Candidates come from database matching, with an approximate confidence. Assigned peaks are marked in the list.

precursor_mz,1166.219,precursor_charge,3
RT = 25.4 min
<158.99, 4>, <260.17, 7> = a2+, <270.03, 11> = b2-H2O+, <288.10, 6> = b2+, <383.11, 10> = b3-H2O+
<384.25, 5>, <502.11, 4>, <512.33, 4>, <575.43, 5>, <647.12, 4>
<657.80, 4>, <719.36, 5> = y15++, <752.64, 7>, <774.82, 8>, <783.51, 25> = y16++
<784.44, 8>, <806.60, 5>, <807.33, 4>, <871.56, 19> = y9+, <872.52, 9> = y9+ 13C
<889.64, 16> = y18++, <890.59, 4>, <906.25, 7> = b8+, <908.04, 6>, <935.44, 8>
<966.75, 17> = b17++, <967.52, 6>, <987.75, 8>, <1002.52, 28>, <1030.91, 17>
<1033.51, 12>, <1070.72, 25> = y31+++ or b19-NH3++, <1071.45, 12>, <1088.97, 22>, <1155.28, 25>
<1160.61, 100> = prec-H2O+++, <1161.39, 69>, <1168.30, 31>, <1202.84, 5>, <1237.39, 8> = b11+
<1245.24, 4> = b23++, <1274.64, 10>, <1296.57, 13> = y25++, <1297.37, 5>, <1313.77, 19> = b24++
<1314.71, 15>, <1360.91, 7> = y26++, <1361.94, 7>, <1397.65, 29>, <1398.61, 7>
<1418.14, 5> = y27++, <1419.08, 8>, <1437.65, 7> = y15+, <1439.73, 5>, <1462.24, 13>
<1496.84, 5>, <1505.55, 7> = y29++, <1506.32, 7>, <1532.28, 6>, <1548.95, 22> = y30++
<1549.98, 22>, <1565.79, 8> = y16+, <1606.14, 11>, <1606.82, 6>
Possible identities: {"WTISSSDESEDEKPKPDKPSASSHPQAGQGVSK": "good, 90%"}
Chemical formula: C147H230N42O57; Theoretical neutral mass: 3495.6390 Da; Cleavages seen: 12 of 32; Source protein: Tyrosyl-DNA phosphodiesterase 1 (Tdp1, Q8BJ37); Species: Mus musculus; Residues the ladder does not order: W1-T2, S9-D11, E12-K15, P16-D17, P19-S23, P25-K33

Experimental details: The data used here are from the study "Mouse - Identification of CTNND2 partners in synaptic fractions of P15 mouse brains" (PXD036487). Sample species: Mus musculus. Sample details: strain: Swiss; material: brain synaptic membrane fraction; time: postnatal day 15. Protein digestion was performed with trypsin. Note that the data were acquired on Orbitrap Fusion with HCD fragmentation. Fragment masses are of low resolution, good to about 0.5 m/z.